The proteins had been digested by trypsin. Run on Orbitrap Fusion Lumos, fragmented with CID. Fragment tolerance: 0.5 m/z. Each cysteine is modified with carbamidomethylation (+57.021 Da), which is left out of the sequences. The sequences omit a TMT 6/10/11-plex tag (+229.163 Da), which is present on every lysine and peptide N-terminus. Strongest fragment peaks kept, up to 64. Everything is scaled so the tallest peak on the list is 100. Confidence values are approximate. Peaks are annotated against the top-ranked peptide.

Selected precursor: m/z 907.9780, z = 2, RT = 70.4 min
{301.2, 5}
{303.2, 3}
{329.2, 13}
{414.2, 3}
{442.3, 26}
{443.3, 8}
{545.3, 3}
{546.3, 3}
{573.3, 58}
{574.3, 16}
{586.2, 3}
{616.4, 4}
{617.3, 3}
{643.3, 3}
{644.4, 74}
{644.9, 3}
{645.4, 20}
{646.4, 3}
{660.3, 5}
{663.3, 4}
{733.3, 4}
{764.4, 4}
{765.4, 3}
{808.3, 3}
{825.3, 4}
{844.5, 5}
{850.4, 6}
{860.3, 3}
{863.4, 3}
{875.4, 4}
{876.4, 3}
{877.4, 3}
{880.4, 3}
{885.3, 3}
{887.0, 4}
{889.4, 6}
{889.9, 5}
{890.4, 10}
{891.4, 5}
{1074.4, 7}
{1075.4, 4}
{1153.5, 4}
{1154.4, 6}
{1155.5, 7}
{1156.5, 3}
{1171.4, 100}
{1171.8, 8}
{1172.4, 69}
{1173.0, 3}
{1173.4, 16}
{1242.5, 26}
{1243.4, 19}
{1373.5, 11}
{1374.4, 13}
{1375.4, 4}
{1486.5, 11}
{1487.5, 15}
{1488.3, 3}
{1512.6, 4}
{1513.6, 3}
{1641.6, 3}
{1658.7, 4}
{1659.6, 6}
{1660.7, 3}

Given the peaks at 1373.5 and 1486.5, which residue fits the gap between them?
gap=113.0; residue=leucine or isoleucine (L/I); residue mass=113.1

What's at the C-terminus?
Arginine, i.e. R.

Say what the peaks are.
1171.4 y10, 644.4 b4, 573.3 b3, 1242.5 y11, 442.3 b2, 1243.4 y11 iso1, 574.3 b3 iso1, 329.2 b1, 1373.5 y12, 1486.5 y13, 890.4 y7, 443.3 b2 iso1, 1155.5 b9, 1074.4 y9, 1154.4 y10-NH3, 891.4 y7 iso1, 660.3 y5, 301.2 a1, 616.4 a4, 1075.4 y9 iso1, 1512.6 b12, 1153.5 y10-H2O, 546.3 y4, 303.2 y2, 586.2 y10²⁺, 1513.6 b12 iso1, 1156.5 b9 iso1, 545.3 a3, 643.3 y5-NH3

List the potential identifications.
1. VLMAPPSMVNNEQR (almost certain)

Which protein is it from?
Exportin-4 (XPO4, Q9C0E2, Homo sapiens), residues 21 to 34.

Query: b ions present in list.
b1, b2, b3, b4, b9 and b12.